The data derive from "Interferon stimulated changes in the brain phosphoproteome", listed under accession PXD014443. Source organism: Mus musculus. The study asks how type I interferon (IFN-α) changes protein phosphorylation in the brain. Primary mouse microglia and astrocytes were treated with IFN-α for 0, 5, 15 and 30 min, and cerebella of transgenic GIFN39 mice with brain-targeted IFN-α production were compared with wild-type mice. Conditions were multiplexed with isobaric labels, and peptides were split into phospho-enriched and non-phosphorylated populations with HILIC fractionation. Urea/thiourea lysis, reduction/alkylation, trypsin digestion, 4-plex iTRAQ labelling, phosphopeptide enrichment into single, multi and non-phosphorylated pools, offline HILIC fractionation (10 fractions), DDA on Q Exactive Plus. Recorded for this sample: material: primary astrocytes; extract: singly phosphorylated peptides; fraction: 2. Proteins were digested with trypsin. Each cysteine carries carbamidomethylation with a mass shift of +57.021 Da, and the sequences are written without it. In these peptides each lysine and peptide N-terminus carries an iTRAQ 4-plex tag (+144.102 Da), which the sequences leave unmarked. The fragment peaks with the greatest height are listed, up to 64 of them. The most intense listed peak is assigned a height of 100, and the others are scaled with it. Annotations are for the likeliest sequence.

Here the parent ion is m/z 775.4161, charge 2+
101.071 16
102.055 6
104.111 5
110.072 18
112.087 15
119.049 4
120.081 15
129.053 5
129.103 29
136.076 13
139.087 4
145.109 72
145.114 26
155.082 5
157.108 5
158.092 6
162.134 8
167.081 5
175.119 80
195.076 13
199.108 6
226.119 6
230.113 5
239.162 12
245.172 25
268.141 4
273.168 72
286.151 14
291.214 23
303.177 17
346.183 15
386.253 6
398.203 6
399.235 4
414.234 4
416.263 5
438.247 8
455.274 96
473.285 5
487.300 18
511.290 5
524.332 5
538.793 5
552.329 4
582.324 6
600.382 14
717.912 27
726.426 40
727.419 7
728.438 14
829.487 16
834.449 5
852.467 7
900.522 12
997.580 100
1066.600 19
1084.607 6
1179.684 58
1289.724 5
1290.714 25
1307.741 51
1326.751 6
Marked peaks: y1 at 175.119, y2 at 303.177, y3 at 416.263, y4 at 487.300, y5 at 600.382, y6 at 728.438, y7 at 829.487, y8 at 900.522, y9 at 997.580, b1 at 273.168, b2 at 386.253, y1-H2O at 157.108, y1-NH3 at 158.092, y2-NH3 at 286.151, y3-NH3 at 399.235, y10-H3PO4 at 1066.600, y11-H3PO4 at 1179.684, b3-H3PO4 at 455.274, b4-H3PO4 at 552.329, b7-H3PO4 at 852.467, a1 at 245.172, precursor-H3PO4 2+ at 726.426, internal-TQ at 230.113, internal-PATQ at 398.203, internal-ATQL at 414.234, internal-PATQL at 511.290, internal-PATQLA at 582.324, imm. Q at 101.071, imm. R-NH3 at 112.087, tag ion at 145.109
Leading candidate: QLS[Phospho]PATQLAIQR, 99%
PTMs: phosphorylation on S3 | Monoisotopic mass: 1548.8147 Da | Error: +1.9 ppm | Share of listed intensity explained: 67% | Bonds covered: 11 of 11 | Residues the ladder does not order: none